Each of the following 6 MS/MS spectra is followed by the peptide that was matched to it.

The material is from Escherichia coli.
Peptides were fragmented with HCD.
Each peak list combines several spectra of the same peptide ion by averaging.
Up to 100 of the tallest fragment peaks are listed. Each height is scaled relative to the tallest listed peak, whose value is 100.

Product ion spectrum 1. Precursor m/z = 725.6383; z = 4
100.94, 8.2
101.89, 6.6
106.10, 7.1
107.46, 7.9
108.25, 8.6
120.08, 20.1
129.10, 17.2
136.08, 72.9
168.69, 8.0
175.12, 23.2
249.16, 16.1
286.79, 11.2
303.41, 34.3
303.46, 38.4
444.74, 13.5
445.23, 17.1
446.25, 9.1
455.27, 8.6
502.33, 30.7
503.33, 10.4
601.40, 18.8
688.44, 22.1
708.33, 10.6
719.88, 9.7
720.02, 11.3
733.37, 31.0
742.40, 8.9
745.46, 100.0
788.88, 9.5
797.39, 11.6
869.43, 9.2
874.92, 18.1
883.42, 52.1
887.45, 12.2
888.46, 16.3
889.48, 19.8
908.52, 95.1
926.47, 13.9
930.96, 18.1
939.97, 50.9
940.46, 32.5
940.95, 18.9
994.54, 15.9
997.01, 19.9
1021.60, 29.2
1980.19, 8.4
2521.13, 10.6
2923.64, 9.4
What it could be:
1. DSYRSKFNLSGPIQDGLLYGSVTLLR (prob. 90%)
Bonds covered: 10 of 25
Fragment matches: F immonium (120.08); Y immonium (136.08); y1 (175.12); y8-NH3^2 (446.25); y4 (502.33); y4 M+1 (503.33); y5 (601.40); y6 (688.44); b13^2 (733.37); y7 (745.46); b14-NH3^2 (788.88); b14^2 (797.39); b16-NH3^2 (874.92); b16^2 (883.42); y8 (908.52); b17-H2O^2 (930.96); b17^2 (939.97); b17^2 M+1 (940.46); b17^2 M+2 (940.95); y9 (1021.60)

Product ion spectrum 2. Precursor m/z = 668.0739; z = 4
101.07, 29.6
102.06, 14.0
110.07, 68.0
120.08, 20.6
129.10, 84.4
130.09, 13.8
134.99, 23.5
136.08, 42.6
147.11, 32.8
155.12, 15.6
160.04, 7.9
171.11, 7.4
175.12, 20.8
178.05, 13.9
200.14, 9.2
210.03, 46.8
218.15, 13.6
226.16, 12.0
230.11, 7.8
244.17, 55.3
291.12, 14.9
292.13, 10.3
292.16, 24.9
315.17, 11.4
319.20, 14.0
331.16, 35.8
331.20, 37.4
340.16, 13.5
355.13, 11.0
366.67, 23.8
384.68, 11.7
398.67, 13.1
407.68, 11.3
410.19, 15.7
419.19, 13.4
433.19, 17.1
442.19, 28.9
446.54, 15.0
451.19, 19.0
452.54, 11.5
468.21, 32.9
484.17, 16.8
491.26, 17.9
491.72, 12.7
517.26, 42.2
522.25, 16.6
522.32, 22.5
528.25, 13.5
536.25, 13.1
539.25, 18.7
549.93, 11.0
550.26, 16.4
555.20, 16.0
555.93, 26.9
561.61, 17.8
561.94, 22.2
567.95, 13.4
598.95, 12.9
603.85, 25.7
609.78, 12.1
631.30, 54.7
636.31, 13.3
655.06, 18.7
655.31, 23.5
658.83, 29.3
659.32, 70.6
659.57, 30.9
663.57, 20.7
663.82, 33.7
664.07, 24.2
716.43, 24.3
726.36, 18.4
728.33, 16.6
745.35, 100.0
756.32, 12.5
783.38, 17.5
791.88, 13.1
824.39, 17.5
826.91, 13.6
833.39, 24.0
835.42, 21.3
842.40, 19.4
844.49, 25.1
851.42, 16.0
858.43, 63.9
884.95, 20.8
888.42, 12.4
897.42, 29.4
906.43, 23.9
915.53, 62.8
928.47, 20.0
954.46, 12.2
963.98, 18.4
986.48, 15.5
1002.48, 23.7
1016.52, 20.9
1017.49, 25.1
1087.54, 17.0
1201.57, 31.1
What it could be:
1. EGHKGSM[Oxidation]ASVAFHLNTQLNNGESPK (prob. 99%)
Bonds covered: 17 of 24
Fragment matches: Q immonium (101.07); a1 (102.06); H immonium (110.07); F immonium (120.08); y1-H2O (129.10); y1-NH3 (130.09); y1 (147.11); internal VA (171.11); y2-H2O (226.16); internal TQ (230.11); y2 (244.17); y3 (331.20); b8-H2O^2 (398.67); b8^2 (407.68); b9-H2O^2 (442.19); b9^2 (451.19); b13^3 (452.54); b10-H2O^2 (491.72); y5 (517.26); b15^3 (528.25); b11^2 (536.25); b16^3 (561.94); b12^2 (609.78); y6 (631.30); prec-H2O^4 (663.57); prec-NH3^4 (663.82); prec-NH3^4 M+1 (664.07); y13^2 (726.36); y7-NH3 (728.33); y7 (745.35); b15^2 (791.88); y15-NH3^2 (826.91); b16-H2O^2 (833.39); y15^2 (835.42); b16^2 (842.40); y8 (858.43); y16^2 (884.95); b17-H2O^2 (897.42); b17^2 (906.43); y17^2 (928.47); b18-NH3^2 (954.46); y18^2 (963.98); y9 (986.48); y10 (1087.54); y11 (1201.57)

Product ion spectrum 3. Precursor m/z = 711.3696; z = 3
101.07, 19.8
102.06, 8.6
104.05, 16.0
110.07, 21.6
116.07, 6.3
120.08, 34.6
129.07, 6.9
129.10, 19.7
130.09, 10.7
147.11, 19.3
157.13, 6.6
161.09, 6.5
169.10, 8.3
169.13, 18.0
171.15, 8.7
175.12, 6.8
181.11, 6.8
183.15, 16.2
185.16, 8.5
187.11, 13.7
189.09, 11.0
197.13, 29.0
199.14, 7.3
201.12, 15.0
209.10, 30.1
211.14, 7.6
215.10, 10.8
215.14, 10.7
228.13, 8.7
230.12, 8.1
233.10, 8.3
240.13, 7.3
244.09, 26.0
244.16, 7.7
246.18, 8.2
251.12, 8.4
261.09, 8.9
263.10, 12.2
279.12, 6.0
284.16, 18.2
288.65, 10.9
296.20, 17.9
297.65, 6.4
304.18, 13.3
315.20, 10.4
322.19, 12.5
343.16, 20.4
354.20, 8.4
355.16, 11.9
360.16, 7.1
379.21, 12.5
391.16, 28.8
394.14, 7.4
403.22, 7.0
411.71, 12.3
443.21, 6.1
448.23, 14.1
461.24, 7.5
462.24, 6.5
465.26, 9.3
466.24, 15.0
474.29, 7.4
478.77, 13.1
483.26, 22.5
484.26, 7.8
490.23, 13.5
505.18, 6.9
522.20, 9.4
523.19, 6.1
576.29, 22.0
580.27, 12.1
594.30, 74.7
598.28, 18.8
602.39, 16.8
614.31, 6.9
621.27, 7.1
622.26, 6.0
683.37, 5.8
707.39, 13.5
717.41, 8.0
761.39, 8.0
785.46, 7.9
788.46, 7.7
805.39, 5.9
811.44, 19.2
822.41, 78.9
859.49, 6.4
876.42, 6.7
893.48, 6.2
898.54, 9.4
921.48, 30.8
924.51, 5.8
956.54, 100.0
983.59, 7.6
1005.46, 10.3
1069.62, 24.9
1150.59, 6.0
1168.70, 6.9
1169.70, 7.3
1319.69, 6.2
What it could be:
1. DVVEMFDQVIPAADKDIVK (prob. 99%)
Bonds covered: 12 of 18
Fragment matches: Q immonium (101.07); E immonium (102.06); M immonium (104.05); F immonium (120.08); y1-H2O (129.10); y1-NH3 (130.09); y1 (147.11); a2 (187.11); b2 (215.10); internal PAA (240.13); y2 (246.18); internal DQV (343.16); internal PAAD (355.16); internal VEM (360.16); internal FDQ (391.16); internal MFD (394.14); b4 (443.21); y4 (474.29); y9^2 (478.77); internal PAADK (483.26); internal PAADK M+1 (484.26); internal FDQV (490.23); internal MFDQ (522.20); internal EMFD (523.19); internal PAADKD (598.28); y5 (602.39); y6 (717.41); y7 (788.46); y8 (859.49); y9 (956.54); y10 (1069.62); y11 (1168.70); y11 M+1 (1169.70)

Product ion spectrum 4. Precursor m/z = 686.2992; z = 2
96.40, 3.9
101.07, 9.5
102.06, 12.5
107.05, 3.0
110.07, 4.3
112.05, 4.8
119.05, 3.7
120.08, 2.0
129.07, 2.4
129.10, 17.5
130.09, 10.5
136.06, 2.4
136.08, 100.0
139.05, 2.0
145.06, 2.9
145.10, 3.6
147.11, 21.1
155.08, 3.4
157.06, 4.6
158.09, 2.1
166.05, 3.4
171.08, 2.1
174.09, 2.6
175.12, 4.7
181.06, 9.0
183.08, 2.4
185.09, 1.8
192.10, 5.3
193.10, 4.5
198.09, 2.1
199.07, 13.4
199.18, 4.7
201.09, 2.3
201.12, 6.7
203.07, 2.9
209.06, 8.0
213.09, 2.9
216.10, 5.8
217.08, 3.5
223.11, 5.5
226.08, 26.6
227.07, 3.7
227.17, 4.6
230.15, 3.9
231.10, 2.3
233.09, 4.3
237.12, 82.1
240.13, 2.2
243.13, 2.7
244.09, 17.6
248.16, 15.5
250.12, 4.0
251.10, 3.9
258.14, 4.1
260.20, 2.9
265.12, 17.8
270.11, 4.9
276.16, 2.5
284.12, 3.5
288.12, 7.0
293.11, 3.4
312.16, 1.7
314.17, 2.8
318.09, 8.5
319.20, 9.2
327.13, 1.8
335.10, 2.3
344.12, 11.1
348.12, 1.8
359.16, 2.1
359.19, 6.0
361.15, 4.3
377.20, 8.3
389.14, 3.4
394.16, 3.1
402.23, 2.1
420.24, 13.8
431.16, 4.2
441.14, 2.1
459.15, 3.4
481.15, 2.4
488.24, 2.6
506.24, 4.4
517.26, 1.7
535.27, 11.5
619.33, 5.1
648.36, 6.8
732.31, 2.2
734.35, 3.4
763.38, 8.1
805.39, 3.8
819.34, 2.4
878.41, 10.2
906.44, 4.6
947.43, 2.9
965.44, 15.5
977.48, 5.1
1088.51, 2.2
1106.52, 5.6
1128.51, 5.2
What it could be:
1. ENYSDDIDTATK (prob. 99%)
Bonds covered: 10 of 11
Fragment matches: a1 (102.06); y1-H2O (129.10); y1-NH3 (130.09); Y immonium (136.08); y1 (147.11); internal DT-H2O (199.07); internal SD (203.07); a2 (216.10); internal DT (217.08); internal YS-CO (223.11); b2-H2O (226.08); b2-NH3 (227.07); y2-H2O (230.15); internal YS-H2O (233.09); b2 (244.09); y2 (248.16); internal YS (251.10); internal DTA-H2O (270.11); internal DTA (288.12); internal SDD (318.09); y3 (319.20); b3-H2O (389.14); y4-H2O (402.23); y4 (420.24); internal YSDD (481.15); y5-H2O (517.26); y5 (535.27); y6 (648.36); y7 (763.38); y8 (878.41); y9-H2O (947.43); y9 (965.44); y10 (1128.51)

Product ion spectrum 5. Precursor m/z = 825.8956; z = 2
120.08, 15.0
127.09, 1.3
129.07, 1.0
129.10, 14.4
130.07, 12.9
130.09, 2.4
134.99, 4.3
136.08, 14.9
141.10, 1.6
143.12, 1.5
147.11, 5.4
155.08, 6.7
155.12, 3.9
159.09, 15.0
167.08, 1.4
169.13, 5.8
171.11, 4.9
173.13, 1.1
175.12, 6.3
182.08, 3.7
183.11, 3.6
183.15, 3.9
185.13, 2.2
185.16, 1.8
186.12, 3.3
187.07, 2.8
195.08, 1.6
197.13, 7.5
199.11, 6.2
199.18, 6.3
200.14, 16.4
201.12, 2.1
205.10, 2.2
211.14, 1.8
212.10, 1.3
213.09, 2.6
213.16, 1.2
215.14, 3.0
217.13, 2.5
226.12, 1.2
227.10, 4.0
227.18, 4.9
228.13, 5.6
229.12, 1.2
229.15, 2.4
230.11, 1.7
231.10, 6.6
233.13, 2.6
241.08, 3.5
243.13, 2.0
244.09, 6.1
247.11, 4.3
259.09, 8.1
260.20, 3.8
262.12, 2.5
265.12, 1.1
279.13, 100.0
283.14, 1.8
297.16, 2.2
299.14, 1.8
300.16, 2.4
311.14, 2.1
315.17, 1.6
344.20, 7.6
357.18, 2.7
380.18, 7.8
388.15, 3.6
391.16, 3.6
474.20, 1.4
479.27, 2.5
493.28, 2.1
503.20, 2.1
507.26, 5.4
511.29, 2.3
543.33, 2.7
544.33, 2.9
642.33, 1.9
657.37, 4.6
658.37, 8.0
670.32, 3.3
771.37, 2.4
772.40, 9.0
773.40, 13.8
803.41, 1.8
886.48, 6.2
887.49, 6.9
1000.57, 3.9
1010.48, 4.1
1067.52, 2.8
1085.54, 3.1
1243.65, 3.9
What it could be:
1. EGKPVFYYTWTPY (prob. 99%)
Bonds covered: 7 of 12
Fragment matches: F immonium (120.08); Y immonium (136.08); W immonium (159.09); y1 (182.08); b2 (187.07); y2 (279.13); b3-H2O (297.16); b3 (315.17); internal PVF (344.20); y3 (380.18); internal FYY (474.20); b5-H2O (493.28); internal PVFY (507.26); b5 (511.29); internal PVFYY (670.32); internal PVFYYT (771.37); b7-H2O (803.41); b9-H2O (1067.52); b9 (1085.54)

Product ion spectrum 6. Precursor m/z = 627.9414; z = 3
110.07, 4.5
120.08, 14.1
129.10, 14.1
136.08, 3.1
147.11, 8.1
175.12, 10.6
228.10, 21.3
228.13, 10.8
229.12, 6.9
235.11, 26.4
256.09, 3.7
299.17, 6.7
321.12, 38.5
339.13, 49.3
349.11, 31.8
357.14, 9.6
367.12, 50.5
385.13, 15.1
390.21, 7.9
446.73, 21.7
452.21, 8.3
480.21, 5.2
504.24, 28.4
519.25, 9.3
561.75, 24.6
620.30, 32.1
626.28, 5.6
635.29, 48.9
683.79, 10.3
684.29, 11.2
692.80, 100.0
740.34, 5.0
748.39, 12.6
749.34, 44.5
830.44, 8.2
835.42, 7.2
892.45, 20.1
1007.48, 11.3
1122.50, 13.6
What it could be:
1. E[Glu->pyro-Glu]DGTIDFDDGSKTENTR (prob. 99%)
Bonds covered: 12 of 16
Fragment matches: F immonium (120.08); y1 (175.12); internal ID (229.12); a3 (256.09); a4 (357.14); b4-H2O (367.12); b4 (385.13); y3 (390.21); y8^2 (446.73); b5-H2O (480.21); y9^2 (504.24); y4 (519.25); y10^2 (561.75); y5 (620.30); y11-H2O^2 (626.28); y11^2 (635.29); y12-H2O^2 (683.79); y12-NH3^2 (684.29); y12^2 (692.80); y13-H2O^2 (740.34); y6 (748.39); y13^2 (749.34); y7 (835.42); y8 (892.45); y9 (1007.48); y10 (1122.50)